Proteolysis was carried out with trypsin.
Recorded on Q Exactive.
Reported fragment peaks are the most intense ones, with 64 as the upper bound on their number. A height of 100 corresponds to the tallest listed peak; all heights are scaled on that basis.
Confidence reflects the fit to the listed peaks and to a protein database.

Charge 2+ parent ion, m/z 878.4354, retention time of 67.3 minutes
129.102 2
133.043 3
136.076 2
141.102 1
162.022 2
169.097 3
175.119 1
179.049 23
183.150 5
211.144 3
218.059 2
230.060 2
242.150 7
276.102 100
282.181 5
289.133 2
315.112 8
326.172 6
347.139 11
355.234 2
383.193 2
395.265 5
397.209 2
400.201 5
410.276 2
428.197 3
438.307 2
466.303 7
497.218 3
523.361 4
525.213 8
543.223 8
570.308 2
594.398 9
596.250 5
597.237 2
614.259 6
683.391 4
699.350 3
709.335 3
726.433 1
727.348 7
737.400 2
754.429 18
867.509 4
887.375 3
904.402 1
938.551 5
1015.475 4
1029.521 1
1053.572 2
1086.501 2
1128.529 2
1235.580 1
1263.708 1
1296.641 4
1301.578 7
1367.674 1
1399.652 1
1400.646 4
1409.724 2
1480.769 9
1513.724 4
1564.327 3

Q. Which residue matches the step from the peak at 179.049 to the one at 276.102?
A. A residue mass of 97.053, that of proline (P), matches the observed gap of 97.053.

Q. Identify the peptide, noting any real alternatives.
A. C(cam)GPLDAIC(cam)KPLALAPC(cam) (very strong, 99%)

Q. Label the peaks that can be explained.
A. 179.049: y1 | 276.102: y2 | 347.139: y3 | 1029.521: y9 | 218.059: b2 | 315.112: b3 | 428.197: b4 | 543.223: b5 | 614.259: b6 | 727.348: b7 | 887.375: b8 | 1015.475: b9 | 1296.641: b12 | 1409.724: b13 | 1480.769: b14 | 525.213: b5-H2O | 596.250: b6-H2O | 709.335: b7-H2O | 133.043: a1 | 400.201: a4 | 699.350: a7 | 141.102: int(AP-CO) | 169.097: int(AP) | 183.150: int(PL-CO) | 211.144: int(PL) | 282.181: int(PLA) | 289.133: int(C(cam)K) | 326.172: int(PLD) | 383.193: int(GPLD) | 395.265: int(PLAL) | 397.209: int(PLDA) | 410.276: int(KPLA) | 466.303: int(PLALA)

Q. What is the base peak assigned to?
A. The peak at m/z 276.102 comes from y2, that is, the last 2 residues (PC), charge 1+.

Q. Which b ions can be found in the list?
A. b2, b3, b4, b5, b6, b7, b8, b9, b12, b13 and b14.

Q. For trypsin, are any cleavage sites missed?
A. None present.

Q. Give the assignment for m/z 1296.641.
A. It is b12 at m/z 1296.641: the first 12 residues (CGPLDAICKPLA), charge 1+.